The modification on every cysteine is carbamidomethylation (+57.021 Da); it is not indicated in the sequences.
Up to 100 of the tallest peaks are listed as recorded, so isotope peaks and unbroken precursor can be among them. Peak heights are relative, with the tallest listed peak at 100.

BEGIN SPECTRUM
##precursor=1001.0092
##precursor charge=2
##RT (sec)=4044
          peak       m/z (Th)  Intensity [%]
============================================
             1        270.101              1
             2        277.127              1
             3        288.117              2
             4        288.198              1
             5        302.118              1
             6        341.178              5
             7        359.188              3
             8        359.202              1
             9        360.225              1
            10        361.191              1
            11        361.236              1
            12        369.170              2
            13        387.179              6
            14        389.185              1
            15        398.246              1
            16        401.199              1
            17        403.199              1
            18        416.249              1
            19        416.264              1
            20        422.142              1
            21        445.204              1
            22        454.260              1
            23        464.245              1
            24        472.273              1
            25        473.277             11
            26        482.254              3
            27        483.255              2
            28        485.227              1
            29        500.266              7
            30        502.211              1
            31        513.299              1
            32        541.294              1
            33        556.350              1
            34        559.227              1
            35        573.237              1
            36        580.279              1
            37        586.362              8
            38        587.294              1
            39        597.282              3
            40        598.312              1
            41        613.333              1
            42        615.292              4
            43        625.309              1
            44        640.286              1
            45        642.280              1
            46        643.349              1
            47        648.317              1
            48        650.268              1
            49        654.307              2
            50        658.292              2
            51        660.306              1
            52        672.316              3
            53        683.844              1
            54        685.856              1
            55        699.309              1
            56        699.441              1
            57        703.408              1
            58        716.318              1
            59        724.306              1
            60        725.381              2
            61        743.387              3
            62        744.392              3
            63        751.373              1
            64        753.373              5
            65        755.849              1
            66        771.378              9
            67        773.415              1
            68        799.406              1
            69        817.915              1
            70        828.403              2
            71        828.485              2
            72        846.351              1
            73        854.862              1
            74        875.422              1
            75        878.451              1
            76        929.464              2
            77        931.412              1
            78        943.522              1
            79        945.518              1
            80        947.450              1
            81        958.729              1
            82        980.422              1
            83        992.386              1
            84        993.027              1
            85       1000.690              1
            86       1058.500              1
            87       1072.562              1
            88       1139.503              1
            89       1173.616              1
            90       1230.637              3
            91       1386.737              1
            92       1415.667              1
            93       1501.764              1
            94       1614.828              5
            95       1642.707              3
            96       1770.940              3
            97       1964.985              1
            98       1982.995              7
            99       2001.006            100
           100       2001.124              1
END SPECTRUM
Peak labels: 288.198 [y2], 416.264 [y3], 473.277 [y4], 586.362 [y5], 699.441 [y6], 828.485 [y7], 943.522 [y8], 1072.562 [y9], 1173.616 [y10], 587.294 [y10^2], 1230.637 [y11], 1386.737 [y13], 1501.764 [y14], 751.373 [y14^2], 1614.828 [y15], 1770.940 [y17], 288.117 [b3], 387.179 [b4], 500.266 [b5], 615.292 [b6], 672.316 [b7], 771.378 [b8], 828.403 [b9], 929.464 [b10], 1058.500 [b11], 1415.667 [b14], 398.246 [y3-H2O], 799.406 [y15-NH3^2], 270.101 [b3-H2O], 369.170 [b4-H2O], 482.254 [b5-H2O], 597.282 [b6-H2O], 654.307 [b7-H2O], 753.373 [b8-H2O], 359.188 [a4], 472.273 [a5], 743.387 [a8], 2001.006 [prec], 483.255 [b5-H2O+i], 744.392 [a8+i]
Best candidate: ETGVIDGVGTEDEILGQIR (0.99)
Modifications: none
Monoisotopic mass: 2000.0062 Da
Mass error: -1.2 ppm
Backbone bonds with an ion: 16 of 18
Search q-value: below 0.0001
Precursor neutral mass: 2000.004 Da
Residues the ladder does not order: E1-T2, I18-R19

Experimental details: The digest was prepared with trypsin.